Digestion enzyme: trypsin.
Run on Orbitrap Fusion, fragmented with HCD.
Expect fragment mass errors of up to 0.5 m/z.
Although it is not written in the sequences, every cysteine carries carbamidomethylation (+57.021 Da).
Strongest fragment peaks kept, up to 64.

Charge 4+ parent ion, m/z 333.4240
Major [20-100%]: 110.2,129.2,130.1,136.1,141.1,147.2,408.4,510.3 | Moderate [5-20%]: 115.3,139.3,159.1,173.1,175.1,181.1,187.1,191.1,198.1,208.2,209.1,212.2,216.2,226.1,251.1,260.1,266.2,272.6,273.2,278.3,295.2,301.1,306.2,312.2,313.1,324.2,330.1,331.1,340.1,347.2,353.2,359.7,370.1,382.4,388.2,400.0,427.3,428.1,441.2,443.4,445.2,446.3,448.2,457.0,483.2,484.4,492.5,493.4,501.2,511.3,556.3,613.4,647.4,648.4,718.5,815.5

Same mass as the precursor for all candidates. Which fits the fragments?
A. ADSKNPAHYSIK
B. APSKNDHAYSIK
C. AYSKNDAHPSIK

A

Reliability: secure, 99%
Marked peaks:
  110.2 imm H
  129.2 y1-H2O
  136.1 imm Y
  147.2 y1
  159.1 a2
  187.1 b2
  260.1 y2
  324.2 y5^2
  347.2 y3
  359.7 y6^2
  408.4 y7^2
  510.3 y4
  511.3 y4 isotope
  613.4 b6
  647.4 y5
  648.4 y5 isotope
  718.5 y6
  815.5 y7